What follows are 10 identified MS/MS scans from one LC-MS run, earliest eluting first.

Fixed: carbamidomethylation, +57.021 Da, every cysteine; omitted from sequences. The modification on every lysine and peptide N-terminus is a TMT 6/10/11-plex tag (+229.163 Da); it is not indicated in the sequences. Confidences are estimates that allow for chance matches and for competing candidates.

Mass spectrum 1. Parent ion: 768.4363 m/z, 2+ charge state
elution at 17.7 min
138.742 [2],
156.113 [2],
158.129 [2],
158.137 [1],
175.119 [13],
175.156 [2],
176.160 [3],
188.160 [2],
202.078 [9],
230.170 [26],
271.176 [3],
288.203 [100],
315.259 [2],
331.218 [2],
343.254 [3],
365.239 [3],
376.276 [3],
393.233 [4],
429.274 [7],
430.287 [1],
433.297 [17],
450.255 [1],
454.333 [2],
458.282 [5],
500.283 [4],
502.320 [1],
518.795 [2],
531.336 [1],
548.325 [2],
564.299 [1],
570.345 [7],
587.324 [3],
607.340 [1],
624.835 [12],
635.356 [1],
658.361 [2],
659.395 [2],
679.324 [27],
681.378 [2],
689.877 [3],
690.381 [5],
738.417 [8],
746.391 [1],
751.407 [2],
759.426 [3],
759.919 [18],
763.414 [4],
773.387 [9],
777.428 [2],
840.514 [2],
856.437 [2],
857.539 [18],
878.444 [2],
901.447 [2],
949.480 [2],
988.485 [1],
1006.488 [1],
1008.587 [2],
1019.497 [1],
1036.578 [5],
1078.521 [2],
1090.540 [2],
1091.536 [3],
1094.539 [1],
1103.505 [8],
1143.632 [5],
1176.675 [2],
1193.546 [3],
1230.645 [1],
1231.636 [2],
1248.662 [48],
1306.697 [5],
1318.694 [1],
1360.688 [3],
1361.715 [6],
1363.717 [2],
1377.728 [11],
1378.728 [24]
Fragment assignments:
175.12  y1
288.20  y2
500.28  y4
857.54  y5
429.27  y5++
1143.63  y8
393.23  b1
450.26  b2
564.30  b3
679.32  b4
1036.58  b5
518.80  b5++
1248.66  b7
624.84  b7++
681.38  b8++
271.18  y2-NH3
840.51  y5-NH3
1230.65  b7-H2O
1231.64  b7-NH3
365.24  a1
1008.59  a5
759.43  prec-H2O++
759.92  prec-NH3++
570.35  int DKP
230.17  tag ion
ID: YGNDKPDIR, very likely
Chemical formula: C62[13C]8H112N16[15N]2O20; Backbone bonds with an ion: 7 of 8; Observed mass: 1534.858 Da; Residues the ladder does not order: P6-D7

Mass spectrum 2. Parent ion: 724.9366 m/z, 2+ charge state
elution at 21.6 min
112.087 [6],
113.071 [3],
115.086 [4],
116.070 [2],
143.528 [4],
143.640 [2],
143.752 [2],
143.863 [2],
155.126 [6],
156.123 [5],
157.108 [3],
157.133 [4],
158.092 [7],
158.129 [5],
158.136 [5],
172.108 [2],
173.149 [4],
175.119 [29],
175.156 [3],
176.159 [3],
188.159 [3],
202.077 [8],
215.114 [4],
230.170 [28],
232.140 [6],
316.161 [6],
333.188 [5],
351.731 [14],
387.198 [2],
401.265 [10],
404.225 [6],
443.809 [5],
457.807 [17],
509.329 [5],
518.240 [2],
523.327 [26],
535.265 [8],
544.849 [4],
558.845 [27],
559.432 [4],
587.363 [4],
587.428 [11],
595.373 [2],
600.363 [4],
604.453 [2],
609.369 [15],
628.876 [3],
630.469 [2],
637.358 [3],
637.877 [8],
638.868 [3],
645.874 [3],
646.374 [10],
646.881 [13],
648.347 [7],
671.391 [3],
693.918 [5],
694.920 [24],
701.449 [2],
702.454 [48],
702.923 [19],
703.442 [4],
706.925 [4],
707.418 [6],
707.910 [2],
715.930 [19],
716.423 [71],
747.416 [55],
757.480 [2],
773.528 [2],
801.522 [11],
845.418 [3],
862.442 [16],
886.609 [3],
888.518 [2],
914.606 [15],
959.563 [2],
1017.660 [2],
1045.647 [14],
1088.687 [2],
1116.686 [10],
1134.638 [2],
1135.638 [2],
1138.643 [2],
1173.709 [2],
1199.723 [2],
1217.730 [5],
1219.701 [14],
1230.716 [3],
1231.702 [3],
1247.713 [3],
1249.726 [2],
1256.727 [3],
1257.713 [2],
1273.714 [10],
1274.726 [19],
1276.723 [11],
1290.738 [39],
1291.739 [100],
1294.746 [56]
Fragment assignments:
175.12  y1
232.14  y2
333.19  y3
404.23  y4
535.27  y5
648.35  y6
747.42  y7
862.44  y8
587.43  b1
702.45  b2
801.52  b3
914.61  b4
457.81  b4++
1045.65  b5
523.33  b5++
1116.69  b6
558.85  b6++
1217.73  b7
609.37  b7++
637.88  b8++
157.11  y1-H2O
158.09  y1-NH3
215.11  y2-NH3
316.16  y3-NH3
387.20  y4-NH3
518.24  y5-NH3
845.42  y8-NH3
1199.72  b7-H2O
600.36  b7-H2O++
628.88  b8-H2O++
559.43  a1
773.53  a3
886.61  a4
1088.69  a6
715.93  prec-H2O++
716.42  prec-NH3++
112.09  imm R-NH3
230.17  tag ion
ID: KDVIMATGR, near certain
Chemical formula: C57[13C]8H115N15[15N]2O17S; Backbone bonds with an ion: 8 of 8; Observed mass: 1447.859 Da; Residues the ladder does not order: none

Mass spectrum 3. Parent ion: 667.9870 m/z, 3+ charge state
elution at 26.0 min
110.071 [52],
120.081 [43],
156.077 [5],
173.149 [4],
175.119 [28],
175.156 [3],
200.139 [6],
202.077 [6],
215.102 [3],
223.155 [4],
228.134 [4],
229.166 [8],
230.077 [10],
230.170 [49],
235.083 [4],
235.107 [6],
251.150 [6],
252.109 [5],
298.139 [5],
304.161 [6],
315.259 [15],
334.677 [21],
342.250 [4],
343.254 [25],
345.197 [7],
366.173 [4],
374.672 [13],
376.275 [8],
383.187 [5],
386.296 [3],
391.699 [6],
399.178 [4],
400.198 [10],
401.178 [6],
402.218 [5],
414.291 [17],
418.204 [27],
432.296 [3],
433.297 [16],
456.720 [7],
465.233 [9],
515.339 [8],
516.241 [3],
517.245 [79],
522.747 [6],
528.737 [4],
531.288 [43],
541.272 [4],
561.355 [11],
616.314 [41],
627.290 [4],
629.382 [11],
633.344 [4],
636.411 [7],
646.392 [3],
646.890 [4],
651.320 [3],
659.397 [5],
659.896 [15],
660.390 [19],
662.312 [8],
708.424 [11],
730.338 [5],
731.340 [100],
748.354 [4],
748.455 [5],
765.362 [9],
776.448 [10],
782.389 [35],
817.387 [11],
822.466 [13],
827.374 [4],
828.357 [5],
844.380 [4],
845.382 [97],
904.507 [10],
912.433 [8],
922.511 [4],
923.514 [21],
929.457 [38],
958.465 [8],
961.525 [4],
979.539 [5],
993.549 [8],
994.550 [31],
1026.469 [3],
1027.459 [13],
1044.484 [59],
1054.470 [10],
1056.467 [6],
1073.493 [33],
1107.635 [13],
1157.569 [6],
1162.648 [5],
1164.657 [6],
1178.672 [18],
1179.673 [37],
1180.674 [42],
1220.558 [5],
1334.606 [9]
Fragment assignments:
175.12  y1
304.16  y2
418.20  y3
531.29  y4
334.68  y5++
782.39  y6
391.70  y6++
929.46  y7
465.23  y7++
1044.48  y8
522.75  y8++
1157.57  y9
345.20  b1
402.22  b2
517.25  b3
616.31  b4
731.34  b5
845.38  b6
958.47  b7
1073.49  b8
1220.56  b9
1334.61  b10
400.20  y3-H2O
401.18  y3-NH3
651.32  y5-NH3
765.36  y6-NH3
383.19  y6-NH3++
912.43  y7-NH3
456.72  y7-NH3++
1026.47  y8-H2O
1027.46  y8-NH3
827.37  b6-H2O
828.36  b6-NH3
1056.47  b8-NH3
817.39  a6
662.31  prec-NH3+++
200.14  int NI-CO
215.10  int DV
223.16  int HL-CO
228.13  int NI
230.08  int DN
251.15  int HL
252.11  int NH
399.18  int FNH
110.07  imm H
120.08  imm F
230.17  tag ion
ID: DGDVDNIDFNHLNER, near certain
Chemical formula: C81[13C]4H129N24[15N]O31; Backbone bonds with an ion: 14 of 14; Observed mass: 2000.939 Da; Residues the ladder does not order: none

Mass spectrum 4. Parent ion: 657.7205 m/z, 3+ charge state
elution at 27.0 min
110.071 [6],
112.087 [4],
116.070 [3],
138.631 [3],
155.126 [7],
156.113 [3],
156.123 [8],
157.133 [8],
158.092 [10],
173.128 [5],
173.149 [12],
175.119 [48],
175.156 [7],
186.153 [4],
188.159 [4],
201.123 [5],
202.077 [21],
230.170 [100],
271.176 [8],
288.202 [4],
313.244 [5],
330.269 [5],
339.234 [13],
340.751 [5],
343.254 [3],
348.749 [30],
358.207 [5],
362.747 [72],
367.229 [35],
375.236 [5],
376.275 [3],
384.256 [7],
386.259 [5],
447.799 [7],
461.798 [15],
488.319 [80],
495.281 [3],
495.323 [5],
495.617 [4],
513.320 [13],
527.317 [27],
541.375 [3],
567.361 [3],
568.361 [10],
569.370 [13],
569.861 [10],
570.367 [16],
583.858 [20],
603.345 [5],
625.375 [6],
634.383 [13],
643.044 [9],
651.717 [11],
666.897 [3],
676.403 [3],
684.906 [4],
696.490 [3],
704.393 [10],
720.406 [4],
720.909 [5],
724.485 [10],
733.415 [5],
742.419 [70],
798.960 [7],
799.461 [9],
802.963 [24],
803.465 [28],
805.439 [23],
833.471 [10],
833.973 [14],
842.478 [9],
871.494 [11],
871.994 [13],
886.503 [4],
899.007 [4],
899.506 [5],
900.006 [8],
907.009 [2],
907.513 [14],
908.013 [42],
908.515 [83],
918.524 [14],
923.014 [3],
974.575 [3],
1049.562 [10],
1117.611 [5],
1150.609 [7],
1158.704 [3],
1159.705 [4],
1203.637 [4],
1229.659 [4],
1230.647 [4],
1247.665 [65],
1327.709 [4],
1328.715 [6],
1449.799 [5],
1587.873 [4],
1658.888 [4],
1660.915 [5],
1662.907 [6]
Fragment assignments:
175.12  y1
288.20  y2
375.24  y3
488.32  y4
603.35  y5
704.39  y6
805.44  y7
918.52  y8
1049.56  y9
1150.61  y10
1247.67  y11
802.96  y12++
367.23  b1
724.49  b2
362.75  b2++
461.80  b4++
527.32  b5++
583.86  b6++
634.38  b7++
684.91  b8++
742.42  b9++
798.96  b10++
842.48  b11++
158.09  y1-NH3
271.18  y2-NH3
358.21  y3-NH3
1229.66  y11-H2O
1230.65  y11-NH3
625.38  b7-H2O++
733.42  b9-H2O++
833.47  b11-H2O++
339.23  a1
696.49  a2
651.72  prec-H2O+++
173.13  int LS-CO
201.12  int LS
110.07  imm H
112.09  imm R-NH3
230.17  tag ion
799.46  b10++ 13C
803.47  y12++ 13C
833.97  b11-H2O++ 13C
ID: HKPTMLTTDLSLR, near certain
Chemical formula: C81[13C]8H153N21[15N]2O24S; Backbone bonds with an ion: 12 of 12; Observed mass: 1970.140 Da; Residues the ladder does not order: none

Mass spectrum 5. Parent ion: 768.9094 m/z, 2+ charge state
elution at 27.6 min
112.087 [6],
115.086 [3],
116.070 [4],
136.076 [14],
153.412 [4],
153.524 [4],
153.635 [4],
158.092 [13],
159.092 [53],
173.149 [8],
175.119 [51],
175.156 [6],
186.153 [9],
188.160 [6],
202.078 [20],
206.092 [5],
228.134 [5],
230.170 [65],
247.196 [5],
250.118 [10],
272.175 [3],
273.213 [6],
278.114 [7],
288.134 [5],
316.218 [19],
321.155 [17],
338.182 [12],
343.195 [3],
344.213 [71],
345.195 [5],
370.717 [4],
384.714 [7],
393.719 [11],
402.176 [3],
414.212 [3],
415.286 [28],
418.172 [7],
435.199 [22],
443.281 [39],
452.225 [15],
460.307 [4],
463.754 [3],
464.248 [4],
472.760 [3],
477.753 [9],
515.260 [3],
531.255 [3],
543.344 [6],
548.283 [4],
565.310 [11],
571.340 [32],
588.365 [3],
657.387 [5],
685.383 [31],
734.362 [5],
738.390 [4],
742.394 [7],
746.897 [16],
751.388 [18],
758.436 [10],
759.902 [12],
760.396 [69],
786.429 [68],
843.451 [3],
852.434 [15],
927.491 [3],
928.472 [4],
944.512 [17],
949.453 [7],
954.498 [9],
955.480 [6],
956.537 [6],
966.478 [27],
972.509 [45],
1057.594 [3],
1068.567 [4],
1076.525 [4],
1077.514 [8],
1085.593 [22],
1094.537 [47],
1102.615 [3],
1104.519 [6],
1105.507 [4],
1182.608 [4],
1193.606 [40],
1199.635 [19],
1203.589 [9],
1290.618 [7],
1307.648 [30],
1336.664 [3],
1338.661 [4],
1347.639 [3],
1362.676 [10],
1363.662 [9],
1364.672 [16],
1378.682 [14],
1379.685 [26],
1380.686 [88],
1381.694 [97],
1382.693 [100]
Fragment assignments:
175.12  y1
338.18  y2
452.23  y3
565.31  y4
751.39  y5
852.43  y6
966.48  y7
1094.54  y8
1193.61  y9
344.21  b1
443.28  b2
571.34  b3
685.38  b4
786.43  b5
972.51  b6
1085.59  b7
1199.64  b8
158.09  y1-NH3
321.16  y2-NH3
435.20  y3-NH3
548.28  y4-NH3
734.36  y5-NH3
949.45  y7-NH3
1076.53  y8-H2O
1077.51  y8-NH3
954.50  b6-H2O
955.48  b6-NH3
1068.57  b7-NH3
1182.61  b8-NH3
316.22  a1
415.29  a2
543.34  a3
657.39  a4
758.44  a5
944.51  a6
1057.59  a7
759.90  prec-H2O++
760.40  prec-NH3++
228.13  int VQ
250.12  int NY-CO
278.11  int NY
288.13  int TW
402.18  int NTW
414.21  int WIN
515.26  int NTWI
112.09  imm R-NH3
136.08  imm Y
159.09  imm W
230.17  tag ion
ID: NVQNTWINYR, near certain
Chemical formula: C66[13C]4H106N19[15N]O19; Backbone bonds with an ion: 9 of 9; Observed mass: 1535.804 Da; Residues the ladder does not order: none

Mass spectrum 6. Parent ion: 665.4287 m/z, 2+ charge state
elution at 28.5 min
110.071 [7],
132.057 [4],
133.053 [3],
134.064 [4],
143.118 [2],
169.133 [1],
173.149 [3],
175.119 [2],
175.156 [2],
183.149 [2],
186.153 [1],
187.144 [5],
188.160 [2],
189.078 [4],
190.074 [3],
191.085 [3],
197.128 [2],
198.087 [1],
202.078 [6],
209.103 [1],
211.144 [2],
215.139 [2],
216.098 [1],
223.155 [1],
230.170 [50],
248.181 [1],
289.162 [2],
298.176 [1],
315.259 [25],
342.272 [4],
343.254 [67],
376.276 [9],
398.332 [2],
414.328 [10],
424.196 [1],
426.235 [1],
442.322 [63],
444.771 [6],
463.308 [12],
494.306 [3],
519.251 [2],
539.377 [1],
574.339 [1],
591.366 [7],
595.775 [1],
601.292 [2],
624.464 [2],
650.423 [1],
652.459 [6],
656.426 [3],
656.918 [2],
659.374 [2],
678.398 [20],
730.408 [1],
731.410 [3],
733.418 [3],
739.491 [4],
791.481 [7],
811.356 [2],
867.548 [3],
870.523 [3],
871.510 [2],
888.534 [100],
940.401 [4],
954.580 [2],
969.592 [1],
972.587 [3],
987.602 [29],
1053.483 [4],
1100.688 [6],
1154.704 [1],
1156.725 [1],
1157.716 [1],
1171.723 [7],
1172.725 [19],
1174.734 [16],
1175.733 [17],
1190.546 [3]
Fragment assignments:
376.28  y1
463.31  y2
591.37  y3
678.40  y4
791.48  y5
888.53  y6
444.77  y6++
987.60  y7
494.31  y7++
343.25  b1
442.32  b2
539.38  b3
652.46  b4
739.49  b5
867.55  b6
954.58  b7
574.34  y3-NH3
870.52  y6-H2O
871.51  y6-NH3
969.59  y7-H2O
315.26  a1
414.33  a2
624.46  a4
656.43  prec-H2O++
656.92  prec-NH3++
169.13  int VP-CO
183.15  int PL-CO
197.13  int VP
198.09  int SQ-H2O
211.14  int PL
216.10  int SQ
298.18  int PLS
426.24  int PLSQ
230.17  tag ion
ID: IVPLSQSK, near certain
Chemical formula: C55[13C]8H110N12[15N]2O16; Backbone bonds with an ion: 7 of 7; Observed mass: 1328.843 Da; Residues the ladder does not order: none

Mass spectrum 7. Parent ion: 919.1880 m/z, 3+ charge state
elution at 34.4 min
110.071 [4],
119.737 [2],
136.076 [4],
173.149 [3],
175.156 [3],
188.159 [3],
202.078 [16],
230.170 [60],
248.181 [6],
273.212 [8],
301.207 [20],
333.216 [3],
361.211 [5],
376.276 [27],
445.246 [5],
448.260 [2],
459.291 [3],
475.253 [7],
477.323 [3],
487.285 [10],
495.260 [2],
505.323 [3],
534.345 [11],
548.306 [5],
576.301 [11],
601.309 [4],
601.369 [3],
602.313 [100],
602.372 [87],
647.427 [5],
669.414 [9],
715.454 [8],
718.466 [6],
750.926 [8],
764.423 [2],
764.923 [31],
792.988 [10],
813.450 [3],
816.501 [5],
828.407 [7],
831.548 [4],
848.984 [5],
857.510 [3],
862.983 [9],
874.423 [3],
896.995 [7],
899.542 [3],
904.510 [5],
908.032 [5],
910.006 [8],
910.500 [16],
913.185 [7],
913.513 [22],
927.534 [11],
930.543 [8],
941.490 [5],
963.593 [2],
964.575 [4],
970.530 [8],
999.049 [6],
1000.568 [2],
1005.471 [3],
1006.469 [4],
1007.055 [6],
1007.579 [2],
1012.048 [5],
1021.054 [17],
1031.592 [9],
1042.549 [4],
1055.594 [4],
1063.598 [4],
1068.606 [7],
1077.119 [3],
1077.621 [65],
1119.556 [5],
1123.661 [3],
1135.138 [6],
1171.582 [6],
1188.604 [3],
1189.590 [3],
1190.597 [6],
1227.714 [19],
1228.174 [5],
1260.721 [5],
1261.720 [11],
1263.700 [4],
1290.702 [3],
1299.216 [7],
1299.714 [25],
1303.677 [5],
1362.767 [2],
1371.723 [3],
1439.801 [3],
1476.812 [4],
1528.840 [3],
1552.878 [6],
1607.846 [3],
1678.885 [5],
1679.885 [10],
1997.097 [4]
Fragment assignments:
376.28  y1
505.32  y2
602.37  y3
715.45  y4
816.50  y5
930.54  y6
1031.59  y7
1227.71  y9
792.99  y10++
857.51  y11++
908.03  y12++
964.58  y13++
1077.62  y15++
1135.14  y16++
1228.17  y17++
301.21  b1
487.29  b2
602.31  b3
828.41  b5
941.49  b6
1042.55  b7
1171.58  b8
1528.84  b9
764.92  b9++
813.45  b10++
862.98  b11++
913.51  b12++
970.53  b13++
1021.05  b14++
904.51  b12-H2O++
1012.05  b14-H2O++
273.21  a1
459.29  a2
913.19  prec-H2O+++
927.53  int PELTEK
230.17  tag ion
ID: AWDPELTEKPVTNTIPEK, near certain
Chemical formula: C117[13C]12H206N25[15N]3O37; Backbone bonds with an ion: 16 of 17; Observed mass: 2754.542 Da; Residues the ladder does not order: P4-E5

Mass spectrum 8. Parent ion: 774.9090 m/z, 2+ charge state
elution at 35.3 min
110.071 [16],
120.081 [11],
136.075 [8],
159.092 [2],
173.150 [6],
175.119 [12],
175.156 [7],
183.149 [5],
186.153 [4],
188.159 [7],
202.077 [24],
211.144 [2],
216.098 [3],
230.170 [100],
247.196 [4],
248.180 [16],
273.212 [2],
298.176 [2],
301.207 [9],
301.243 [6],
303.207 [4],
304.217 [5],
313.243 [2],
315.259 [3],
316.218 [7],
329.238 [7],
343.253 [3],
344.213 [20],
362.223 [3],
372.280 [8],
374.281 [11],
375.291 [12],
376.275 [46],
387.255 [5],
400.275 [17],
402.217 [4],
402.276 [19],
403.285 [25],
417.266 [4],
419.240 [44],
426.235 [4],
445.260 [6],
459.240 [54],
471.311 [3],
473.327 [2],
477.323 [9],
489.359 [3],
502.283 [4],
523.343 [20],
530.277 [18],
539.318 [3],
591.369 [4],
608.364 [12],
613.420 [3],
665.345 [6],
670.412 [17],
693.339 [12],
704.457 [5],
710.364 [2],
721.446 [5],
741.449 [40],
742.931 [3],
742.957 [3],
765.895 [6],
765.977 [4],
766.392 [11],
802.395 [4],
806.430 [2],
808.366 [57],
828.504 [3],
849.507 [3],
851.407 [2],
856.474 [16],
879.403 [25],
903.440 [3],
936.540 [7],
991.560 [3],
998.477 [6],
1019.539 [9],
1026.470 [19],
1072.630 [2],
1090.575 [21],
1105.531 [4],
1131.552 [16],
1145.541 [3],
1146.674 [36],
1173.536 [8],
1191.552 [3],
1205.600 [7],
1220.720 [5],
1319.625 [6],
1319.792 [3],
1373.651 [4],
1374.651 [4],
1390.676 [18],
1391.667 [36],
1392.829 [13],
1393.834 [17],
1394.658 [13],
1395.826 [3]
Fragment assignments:
376.28  y1
523.34  y2
670.41  y3
741.45  y4
856.47  y5
1019.54  y6
1090.58  y7
1205.60  y8
344.21  b1
459.24  b2
530.28  b3
693.34  b4
808.37  b5
879.40  b6
1026.47  b7
1173.54  b8
316.22  a1
502.28  a3
665.35  a4
851.41  a6
998.48  a7
1145.54  a8
765.90  prec-H2O++
766.39  prec-NH3++
120.08  imm F
136.08  imm Y
230.17  tag ion
ID: NDAYDAFFK, near certain
Chemical formula: C67[13C]8H107N13[15N]2O20; Backbone bonds with an ion: 8 of 8; Observed mass: 1547.803 Da; Residues the ladder does not order: none

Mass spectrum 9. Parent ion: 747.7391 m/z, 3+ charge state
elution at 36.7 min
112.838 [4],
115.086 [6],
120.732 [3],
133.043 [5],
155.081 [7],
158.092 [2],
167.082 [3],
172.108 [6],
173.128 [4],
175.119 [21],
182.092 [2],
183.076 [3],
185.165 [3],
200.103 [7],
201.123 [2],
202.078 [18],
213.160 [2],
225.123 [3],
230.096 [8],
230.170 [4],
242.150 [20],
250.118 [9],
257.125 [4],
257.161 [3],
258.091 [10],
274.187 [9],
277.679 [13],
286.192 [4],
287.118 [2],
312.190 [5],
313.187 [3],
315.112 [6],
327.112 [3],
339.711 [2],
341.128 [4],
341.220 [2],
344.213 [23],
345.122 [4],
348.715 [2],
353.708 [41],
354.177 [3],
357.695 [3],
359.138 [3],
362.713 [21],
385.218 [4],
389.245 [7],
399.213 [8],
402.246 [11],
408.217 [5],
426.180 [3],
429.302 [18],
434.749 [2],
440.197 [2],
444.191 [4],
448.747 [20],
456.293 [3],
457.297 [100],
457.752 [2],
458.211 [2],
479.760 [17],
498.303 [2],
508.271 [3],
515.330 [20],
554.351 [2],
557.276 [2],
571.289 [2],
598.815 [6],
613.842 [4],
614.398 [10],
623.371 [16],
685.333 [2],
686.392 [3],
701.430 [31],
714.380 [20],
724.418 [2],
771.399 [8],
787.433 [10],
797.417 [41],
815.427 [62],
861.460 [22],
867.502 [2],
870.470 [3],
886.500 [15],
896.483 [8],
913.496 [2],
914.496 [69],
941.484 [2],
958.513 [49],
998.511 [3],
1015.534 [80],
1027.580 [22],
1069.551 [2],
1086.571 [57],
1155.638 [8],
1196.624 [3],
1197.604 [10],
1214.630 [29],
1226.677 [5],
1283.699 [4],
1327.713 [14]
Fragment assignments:
175.12  y1
274.19  y2
402.25  y3
515.33  y4
614.40  y5
701.43  y6
861.46  y7
958.51  y8
479.76  y8++
1015.53  y9
508.27  y9++
1086.57  y10
1214.63  y11
1327.71  y12
344.21  b1
457.30  b2
554.35  b3
714.38  b4
815.43  b5
914.50  b6
1027.58  b7
1155.64  b8
1226.68  b9
1283.70  b10
158.09  y1-NH3
257.16  y2-NH3
385.22  y3-NH3
498.30  y4-NH3
941.48  y8-NH3
998.51  y9-NH3
1069.55  y10-NH3
1196.62  y11-H2O
1197.60  y11-NH3
598.82  y11-H2O++
797.42  b5-H2O
896.48  b6-H2O
429.30  a2
787.43  a5
886.50  a6
155.08  int GP
172.11  int QA-CO
173.13  int TV-CO
185.17  int VI-CO
200.10  int QA
201.12  int TV
213.16  int VI
230.10  int PC-CO
242.15  int IQ
257.13  int QAG
258.09  int PC
313.19  int IQA
315.11  int GPC
327.11  int PCS-H2O
341.13  int PCT-H2O
341.22  int VIQ
345.12  int PCS
354.18  int QAGP
359.14  int PCT
444.19  int PCSV
557.28  int PCSVL
571.29  int PCTVI
685.33  int PCSVLQ
133.04  imm C(cam)
230.17  tag ion
ID: NIPCTVIQAGPCSVLQVR, near certain
Chemical formula: C93[13C]4H166N27[15N]O28S2; Backbone bonds with an ion: 17 of 17; Observed mass: 2240.195 Da; Residues the ladder does not order: none

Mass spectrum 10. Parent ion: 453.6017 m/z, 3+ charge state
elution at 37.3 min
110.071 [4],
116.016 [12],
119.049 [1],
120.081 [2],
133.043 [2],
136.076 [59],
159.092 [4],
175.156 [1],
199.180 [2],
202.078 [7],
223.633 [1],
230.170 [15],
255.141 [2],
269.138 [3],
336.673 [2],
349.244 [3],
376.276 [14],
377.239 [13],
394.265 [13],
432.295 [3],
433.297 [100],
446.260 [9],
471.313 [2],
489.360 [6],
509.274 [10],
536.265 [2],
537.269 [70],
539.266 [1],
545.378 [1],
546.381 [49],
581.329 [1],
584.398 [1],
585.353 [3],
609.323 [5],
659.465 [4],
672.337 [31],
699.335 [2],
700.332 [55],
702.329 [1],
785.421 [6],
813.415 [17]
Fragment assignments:
376.28  y1
433.30  y2
546.38  y3
659.47  y4
377.24  b1
537.27  b2
700.33  b3
813.42  b4
349.24  a1
509.27  a2
672.34  a3
785.42  a4
120.08  imm F
133.04  imm C(cam)
136.08  imm Y
230.17  tag ion
ID: FCYLIGK, near certain
Chemical formula: C59[13C]8H105N11[15N]2O14S; Backbone bonds with an ion: 6 of 6; Observed mass: 1357.783 Da; Residues the ladder does not order: none

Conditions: Sample: Chryseobacterium sp. P567. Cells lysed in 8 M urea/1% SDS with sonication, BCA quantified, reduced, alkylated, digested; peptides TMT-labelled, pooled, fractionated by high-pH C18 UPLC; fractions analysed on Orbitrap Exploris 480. Conditions of this sample: strain: WX1; material: cells; time: 24 h; medium: doxycycline degradation medium. The sample was digested using trypsin. Instrument: Orbitrap Exploris 480, HCD.